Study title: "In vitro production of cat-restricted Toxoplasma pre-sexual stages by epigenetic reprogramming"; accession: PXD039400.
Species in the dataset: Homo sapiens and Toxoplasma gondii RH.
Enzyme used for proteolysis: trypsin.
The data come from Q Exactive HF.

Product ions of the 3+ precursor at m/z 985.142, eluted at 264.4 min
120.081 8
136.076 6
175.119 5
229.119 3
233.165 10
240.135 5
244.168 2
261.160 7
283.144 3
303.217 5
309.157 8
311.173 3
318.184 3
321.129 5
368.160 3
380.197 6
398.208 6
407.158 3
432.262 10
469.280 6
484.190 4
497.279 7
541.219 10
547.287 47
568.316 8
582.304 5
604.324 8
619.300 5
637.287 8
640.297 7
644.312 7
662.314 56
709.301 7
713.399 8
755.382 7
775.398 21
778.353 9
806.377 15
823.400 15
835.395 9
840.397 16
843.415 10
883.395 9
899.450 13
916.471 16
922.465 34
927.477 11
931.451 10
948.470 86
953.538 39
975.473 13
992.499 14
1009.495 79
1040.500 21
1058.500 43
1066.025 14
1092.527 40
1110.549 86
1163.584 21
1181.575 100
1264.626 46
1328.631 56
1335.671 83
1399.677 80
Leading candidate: FLGQGSAYYAPAASAVAM[Oxidation]ATSFLN[Deamidated]DEKR, firm, 99%
Modified residues: oxidation on M18 and deamidation on N24
Chemical formula: C131H197N33O43S
Theoretical neutral mass: 2952.3964 Da
Bonds covered: 15 of 27
From protein: L-lactate dehydrogenase (BN1205_023290, A0A0F7UY31)
Neutral mass: 2952.404 Da
Peak labels: 120.081 -> Imm-F, 136.076 -> Imm-Y, 175.119 -> y1, 229.119 -> internal LN[Deamidated], 233.165 -> a2, 240.135 -> internal APA, 261.160 -> b2, 303.217 -> y2, 311.173 -> internal APAA, 318.184 -> b3, 398.208 -> internal PAASA, 432.262 -> y3, 547.287 -> y4, 644.312 -> b7-NH3, 662.314 -> y5, 775.398 -> y6, 806.377 -> b8-H2O, 916.471 -> y18-CH4SO++, 922.465 -> y7, 948.470 -> y18++, 975.473 -> y19-NH3++, 1009.495 -> y8, 1040.500 -> b10-H2O, 1058.500 -> b10, 1092.527 -> y9-H2O, 1110.549 -> y9, 1163.584 -> y10-H2O, 1181.575 -> y10, 1264.626 -> y11-CH4SO, 1328.631 -> y11, 1399.677 -> y12